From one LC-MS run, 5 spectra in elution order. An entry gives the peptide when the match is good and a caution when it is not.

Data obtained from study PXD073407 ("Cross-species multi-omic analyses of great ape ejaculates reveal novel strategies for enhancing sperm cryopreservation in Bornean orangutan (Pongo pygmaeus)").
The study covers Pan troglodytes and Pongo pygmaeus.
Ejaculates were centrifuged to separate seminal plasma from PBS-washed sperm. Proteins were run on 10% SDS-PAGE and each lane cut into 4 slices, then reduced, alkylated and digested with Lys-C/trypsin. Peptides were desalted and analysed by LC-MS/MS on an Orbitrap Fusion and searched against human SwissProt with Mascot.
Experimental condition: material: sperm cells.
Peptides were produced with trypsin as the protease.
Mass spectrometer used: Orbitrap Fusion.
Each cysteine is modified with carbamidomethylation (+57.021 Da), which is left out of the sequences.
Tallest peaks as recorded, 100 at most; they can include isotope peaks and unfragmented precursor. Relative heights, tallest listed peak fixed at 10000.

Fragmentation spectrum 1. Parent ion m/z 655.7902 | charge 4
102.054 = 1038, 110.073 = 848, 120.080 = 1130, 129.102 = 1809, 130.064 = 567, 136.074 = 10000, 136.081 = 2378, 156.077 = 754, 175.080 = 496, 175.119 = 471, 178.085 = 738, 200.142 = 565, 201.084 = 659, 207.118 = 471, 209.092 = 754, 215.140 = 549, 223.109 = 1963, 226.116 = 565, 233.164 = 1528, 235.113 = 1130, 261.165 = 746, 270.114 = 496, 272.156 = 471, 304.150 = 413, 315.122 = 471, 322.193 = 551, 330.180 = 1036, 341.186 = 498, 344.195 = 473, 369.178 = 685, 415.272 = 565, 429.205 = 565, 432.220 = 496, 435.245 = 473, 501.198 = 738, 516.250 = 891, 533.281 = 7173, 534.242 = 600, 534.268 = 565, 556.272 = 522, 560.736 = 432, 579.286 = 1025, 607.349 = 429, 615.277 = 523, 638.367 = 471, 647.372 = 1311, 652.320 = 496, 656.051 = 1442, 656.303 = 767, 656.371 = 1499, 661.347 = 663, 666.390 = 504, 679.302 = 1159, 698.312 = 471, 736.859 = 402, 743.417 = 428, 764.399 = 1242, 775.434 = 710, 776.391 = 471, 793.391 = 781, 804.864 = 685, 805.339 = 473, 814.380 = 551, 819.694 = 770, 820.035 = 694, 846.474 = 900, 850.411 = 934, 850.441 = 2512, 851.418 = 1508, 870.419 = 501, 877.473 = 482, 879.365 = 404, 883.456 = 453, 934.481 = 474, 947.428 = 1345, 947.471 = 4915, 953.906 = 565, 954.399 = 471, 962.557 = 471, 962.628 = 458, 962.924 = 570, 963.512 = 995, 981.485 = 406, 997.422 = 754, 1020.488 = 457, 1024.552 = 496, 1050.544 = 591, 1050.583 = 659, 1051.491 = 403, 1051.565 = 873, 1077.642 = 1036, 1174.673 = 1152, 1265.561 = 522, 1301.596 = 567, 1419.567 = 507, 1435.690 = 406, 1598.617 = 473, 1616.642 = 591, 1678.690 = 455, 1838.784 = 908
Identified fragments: 102.054 immonium E, 120.080 immonium F, 136.074 immonium Y, 175.119 y1, 223.109 a2, 322.193 y2, 516.250 y4-NH3, 533.281 y4, 775.434 y6, 819.694 y23^3, 820.035 y23^3+i, 846.474 y7, 851.418 y15-H2O^2, 1598.617 b15-H2O, 1616.642 b15
Possible peptides:
1) YSNDGAALAELEEQSASANKPNFR + a calcium ion in place of two protons (+37.947 Da) (site open), probability 25%

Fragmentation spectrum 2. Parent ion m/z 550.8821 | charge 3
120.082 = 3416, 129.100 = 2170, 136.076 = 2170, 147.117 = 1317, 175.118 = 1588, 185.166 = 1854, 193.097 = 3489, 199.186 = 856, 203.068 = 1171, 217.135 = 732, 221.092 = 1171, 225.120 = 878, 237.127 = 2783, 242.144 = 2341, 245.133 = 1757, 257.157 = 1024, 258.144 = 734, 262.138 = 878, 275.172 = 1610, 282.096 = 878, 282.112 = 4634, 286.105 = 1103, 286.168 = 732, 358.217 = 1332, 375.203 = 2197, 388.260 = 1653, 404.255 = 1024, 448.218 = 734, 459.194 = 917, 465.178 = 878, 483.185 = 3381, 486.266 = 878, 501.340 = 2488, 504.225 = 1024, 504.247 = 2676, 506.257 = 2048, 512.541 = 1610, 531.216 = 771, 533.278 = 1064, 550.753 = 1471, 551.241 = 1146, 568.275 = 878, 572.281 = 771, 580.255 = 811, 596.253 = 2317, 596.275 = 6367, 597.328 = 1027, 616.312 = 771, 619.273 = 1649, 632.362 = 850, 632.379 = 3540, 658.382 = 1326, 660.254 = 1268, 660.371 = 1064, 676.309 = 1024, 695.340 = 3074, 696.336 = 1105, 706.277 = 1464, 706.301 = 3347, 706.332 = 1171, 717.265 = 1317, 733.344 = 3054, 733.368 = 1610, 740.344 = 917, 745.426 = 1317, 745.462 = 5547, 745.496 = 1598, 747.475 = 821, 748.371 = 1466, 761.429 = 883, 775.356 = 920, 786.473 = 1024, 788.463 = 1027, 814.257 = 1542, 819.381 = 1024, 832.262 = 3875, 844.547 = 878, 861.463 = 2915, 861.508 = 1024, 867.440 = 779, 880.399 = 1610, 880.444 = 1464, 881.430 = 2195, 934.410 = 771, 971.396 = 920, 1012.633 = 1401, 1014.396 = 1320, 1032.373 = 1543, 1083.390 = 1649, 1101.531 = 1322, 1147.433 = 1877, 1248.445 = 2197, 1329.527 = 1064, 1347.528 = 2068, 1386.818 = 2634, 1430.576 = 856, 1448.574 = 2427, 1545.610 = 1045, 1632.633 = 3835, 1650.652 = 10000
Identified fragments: 120.082 immonium F, 175.118 y1, 203.068 b2, 286.105 b3-H2O, 375.203 y3, 459.194 y8-NH3^2, 504.247 y4, 512.541 y13^3, 619.273 y5, 706.301 y6, 814.257 b7-H2O, 819.381 y7, 832.262 b7, 934.410 y8, 1032.373 b9, 1083.390 y9-H2O, 1248.445 y10, 1329.527 y11-H2O, 1347.528 y11, 1430.576 y12-H2O, 1448.574 y12
Possible peptides:
1) DSTVFEDLSDEAER with a calcium ion in place of two protons (+37.947 Da); the site is not settled, probability 90%

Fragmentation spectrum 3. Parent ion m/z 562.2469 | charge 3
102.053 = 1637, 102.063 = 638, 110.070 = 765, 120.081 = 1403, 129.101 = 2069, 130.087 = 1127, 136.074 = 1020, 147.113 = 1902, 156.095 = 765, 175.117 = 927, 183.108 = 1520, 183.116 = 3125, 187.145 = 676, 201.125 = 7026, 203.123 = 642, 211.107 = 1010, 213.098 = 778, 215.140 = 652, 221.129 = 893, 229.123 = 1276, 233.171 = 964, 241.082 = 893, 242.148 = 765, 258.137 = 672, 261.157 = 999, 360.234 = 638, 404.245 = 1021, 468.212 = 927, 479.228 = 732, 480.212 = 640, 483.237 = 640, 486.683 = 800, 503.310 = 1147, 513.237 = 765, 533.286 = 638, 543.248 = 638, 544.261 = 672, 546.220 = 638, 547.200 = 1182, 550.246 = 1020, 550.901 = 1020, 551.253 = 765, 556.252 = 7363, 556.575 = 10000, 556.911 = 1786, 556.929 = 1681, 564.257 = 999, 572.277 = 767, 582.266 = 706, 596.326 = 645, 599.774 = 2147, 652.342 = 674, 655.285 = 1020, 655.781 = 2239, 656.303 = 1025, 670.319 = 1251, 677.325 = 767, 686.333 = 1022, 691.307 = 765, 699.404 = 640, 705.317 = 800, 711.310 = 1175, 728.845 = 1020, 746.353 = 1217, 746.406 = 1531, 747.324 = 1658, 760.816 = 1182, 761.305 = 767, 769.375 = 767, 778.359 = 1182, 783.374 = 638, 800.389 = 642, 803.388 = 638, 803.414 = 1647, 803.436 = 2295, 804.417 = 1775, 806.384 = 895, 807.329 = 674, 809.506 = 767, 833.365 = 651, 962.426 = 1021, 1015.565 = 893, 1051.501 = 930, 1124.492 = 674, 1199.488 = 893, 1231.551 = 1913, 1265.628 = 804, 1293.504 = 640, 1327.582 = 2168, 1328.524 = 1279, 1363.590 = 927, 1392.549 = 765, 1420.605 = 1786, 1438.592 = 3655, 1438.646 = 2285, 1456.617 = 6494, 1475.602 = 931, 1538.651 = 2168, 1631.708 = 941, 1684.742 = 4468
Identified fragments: 102.053 a1, 129.101 y1-H2O, 130.087 y1-NH3, 147.113 y1, 201.125 a2, 211.107 b2-H2O, 486.683 y7^2, 556.252 precursor-H2O^3, 556.575 precursor-NH3^3, 556.911 precursor-NH3^3+i, 582.266 b5-H2O, 599.774 y9^2, 655.285 y10-H2O^2, 655.781 y10-NH3^2, 677.325 y5, 778.359 y12^2, 1231.551 b10-H2O, 1327.582 y10, 1392.549 b11-NH3, 1438.646 y11-H2O, 1456.617 y11, 1538.651 b12, 1684.742 precursor
Possible peptides:
1) EVEELLQEIQCEK + a calcium ion in place of two protons (+37.947 Da) (site open), probability 90%

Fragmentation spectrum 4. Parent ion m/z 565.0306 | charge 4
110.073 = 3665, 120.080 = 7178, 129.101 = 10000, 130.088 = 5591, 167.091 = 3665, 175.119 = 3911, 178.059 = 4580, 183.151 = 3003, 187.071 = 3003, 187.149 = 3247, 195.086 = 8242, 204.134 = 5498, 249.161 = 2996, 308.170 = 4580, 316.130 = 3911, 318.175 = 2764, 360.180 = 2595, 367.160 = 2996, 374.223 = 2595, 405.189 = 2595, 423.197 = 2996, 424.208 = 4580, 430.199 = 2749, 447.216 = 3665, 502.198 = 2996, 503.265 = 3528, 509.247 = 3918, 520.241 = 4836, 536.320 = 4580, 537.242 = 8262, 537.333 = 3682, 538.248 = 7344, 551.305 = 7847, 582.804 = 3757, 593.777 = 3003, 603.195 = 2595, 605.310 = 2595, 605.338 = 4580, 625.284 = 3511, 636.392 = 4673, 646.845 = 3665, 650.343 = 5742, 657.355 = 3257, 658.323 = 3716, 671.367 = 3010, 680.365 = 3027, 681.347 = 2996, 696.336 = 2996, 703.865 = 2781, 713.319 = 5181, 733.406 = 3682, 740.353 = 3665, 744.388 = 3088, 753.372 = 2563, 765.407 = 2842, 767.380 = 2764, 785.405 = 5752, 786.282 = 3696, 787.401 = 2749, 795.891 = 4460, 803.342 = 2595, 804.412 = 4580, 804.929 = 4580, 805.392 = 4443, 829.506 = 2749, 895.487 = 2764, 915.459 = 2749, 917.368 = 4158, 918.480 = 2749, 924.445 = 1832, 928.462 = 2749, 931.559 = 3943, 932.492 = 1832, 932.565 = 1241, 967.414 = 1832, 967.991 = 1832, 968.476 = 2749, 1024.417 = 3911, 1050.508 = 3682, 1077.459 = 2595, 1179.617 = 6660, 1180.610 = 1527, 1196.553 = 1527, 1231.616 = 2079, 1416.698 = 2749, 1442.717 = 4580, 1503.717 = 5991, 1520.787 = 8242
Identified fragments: 110.073 immonium H, 129.101 y1-H2O, 130.088 y1-NH3, 167.091 a2, 195.086 b2, 204.134 y2, 308.170 b3, 318.175 y3, 360.180 b7-H2O^2, 405.189 b4-H2O, 423.197 b4, 509.247 a5, 537.242 b5, 646.845 y12^2, 681.347 b13^2, 703.865 y13^2, 795.891 y15-NH3^2, 804.412 y15^2, 1179.617 y11, 1503.717 y14-NH3, 1520.787 y14
Possible peptides:
1) GHLDNISNNLLIGAINIENGK and a calcium ion in place of two protons (+37.947 Da), position not fixed by the fragments, probability 90%

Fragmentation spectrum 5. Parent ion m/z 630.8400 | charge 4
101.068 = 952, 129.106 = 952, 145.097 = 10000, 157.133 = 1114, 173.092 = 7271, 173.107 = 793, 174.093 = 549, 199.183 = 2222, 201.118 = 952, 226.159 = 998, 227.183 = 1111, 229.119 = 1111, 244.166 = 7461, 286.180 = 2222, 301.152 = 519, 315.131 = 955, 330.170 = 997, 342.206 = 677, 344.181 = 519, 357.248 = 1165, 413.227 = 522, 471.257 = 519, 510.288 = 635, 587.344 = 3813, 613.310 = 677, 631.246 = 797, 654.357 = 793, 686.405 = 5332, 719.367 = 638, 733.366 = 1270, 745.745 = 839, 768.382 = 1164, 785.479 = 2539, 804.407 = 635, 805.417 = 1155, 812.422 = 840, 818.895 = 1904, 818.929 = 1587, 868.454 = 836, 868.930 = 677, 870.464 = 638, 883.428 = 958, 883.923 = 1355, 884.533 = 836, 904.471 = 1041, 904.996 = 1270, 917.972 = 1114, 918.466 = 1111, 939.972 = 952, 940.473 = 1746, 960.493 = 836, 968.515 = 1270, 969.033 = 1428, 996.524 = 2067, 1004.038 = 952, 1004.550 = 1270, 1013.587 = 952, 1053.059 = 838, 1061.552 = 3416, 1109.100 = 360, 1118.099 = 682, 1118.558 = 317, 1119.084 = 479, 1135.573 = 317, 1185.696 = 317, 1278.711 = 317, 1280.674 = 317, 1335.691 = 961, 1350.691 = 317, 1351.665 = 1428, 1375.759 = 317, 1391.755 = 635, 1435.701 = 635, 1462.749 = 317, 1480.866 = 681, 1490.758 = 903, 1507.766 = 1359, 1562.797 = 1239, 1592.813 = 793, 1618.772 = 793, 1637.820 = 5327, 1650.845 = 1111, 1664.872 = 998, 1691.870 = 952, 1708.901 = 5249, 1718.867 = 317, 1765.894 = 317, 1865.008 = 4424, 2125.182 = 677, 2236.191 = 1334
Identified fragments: no ion series assigned
Possible peptides: unidentified